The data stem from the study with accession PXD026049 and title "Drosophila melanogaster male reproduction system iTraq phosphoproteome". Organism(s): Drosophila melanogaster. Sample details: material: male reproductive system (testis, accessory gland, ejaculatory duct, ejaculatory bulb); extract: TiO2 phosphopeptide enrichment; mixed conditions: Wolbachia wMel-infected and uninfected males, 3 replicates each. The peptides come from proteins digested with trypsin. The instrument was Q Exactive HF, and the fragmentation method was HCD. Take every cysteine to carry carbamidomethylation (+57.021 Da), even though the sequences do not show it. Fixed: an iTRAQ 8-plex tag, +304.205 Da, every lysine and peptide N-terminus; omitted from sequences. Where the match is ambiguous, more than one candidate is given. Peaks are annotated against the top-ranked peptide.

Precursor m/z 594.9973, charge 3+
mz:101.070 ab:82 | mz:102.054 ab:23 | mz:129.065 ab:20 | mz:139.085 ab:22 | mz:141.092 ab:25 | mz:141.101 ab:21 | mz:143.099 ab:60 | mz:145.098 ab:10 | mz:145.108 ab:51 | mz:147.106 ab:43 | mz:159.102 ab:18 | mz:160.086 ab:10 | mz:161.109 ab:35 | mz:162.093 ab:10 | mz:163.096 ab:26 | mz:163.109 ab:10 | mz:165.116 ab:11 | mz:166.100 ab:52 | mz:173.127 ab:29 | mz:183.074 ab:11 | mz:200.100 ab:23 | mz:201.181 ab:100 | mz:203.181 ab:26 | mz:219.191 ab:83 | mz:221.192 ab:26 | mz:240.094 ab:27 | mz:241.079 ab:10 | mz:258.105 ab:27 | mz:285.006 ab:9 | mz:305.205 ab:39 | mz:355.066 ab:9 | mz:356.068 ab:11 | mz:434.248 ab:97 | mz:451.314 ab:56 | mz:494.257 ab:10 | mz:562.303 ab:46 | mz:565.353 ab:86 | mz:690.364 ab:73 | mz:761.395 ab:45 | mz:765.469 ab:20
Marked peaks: [(101.070, "immonium Q"), (102.054, "immonium E"), (434.248, "b(1)"), (451.314, "y(1)"), (562.303, "b(2)"), (565.353, "y(2)"), (690.364, "b(3)"), (761.395, "b(4)"), (765.469, "y(4)")]
What it could be:
1. EQQAQESINK, probability 0.99
Modified residues: only the fixed ones
Calculated monoisotopic mass: 1781.9733 Da
Precursor mass error: -1.8 ppm
Bond coverage: 7 of 9
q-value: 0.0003
Protein: Accessory gland protein Acp36DE (Acp36DE, Q9V3R1)
Location: 737-746
Species: Drosophila melanogaster
Observed mass: 1781.970 Da
Residues whose order the peaks leave open: Q5-E6, S7-I8